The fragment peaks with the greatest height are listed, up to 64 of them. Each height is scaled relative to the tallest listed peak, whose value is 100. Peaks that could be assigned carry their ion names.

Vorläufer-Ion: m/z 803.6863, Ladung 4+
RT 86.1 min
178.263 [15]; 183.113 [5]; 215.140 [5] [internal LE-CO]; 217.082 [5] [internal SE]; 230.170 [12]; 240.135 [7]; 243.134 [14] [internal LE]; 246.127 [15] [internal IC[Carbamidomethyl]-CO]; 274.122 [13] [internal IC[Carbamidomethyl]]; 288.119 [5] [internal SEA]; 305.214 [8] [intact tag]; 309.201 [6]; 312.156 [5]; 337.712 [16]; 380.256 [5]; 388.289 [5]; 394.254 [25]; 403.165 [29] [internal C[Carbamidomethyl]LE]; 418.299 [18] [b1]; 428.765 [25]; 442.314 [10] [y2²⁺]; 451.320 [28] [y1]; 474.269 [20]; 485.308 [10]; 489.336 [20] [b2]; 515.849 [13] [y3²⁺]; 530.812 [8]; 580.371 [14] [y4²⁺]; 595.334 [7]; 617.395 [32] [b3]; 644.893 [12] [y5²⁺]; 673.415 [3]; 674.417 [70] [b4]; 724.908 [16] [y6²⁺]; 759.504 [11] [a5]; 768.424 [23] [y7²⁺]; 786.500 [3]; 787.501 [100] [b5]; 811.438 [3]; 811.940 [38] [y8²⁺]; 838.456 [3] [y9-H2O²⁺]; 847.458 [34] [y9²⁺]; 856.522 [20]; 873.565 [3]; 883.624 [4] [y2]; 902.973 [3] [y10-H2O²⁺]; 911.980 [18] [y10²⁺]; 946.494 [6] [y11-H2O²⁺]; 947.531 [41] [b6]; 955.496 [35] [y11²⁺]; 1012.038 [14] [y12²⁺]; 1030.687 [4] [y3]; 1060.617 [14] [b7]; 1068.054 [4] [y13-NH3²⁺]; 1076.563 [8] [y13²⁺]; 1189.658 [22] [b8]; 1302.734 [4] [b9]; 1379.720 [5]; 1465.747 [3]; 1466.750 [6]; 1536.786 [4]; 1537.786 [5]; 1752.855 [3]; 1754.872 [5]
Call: [TMTpro]-LAQGIC[Carbamidomethyl]LELSEASSC[Carbamidomethyl]EEFK[TMTpro]K[TMTpro]
Probability correct: 99%
Mods: a TMTpro tag on the N-terminus, carbamidomethylation on C6, carbamidomethylation on C15, a TMTpro tag on K19 and a TMTpro tag on K20 | Elemental formula: C121[13C]21H234N28[15N]6O44S2 | Matched intensity: 75% | Taxon: Mus musculus | Precursor neutral mass: 3210.716 Da

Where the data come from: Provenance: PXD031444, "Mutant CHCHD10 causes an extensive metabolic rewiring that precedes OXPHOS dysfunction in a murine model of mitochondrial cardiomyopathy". The sample was taken from Mus musculus. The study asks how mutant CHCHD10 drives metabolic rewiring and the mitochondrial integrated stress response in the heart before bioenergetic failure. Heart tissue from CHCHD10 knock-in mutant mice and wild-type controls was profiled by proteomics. The sample: material: heart. The peptides result from digestion with trypsin. Precursors were fragmented using HCD; instrument: Orbitrap Fusion Lumos.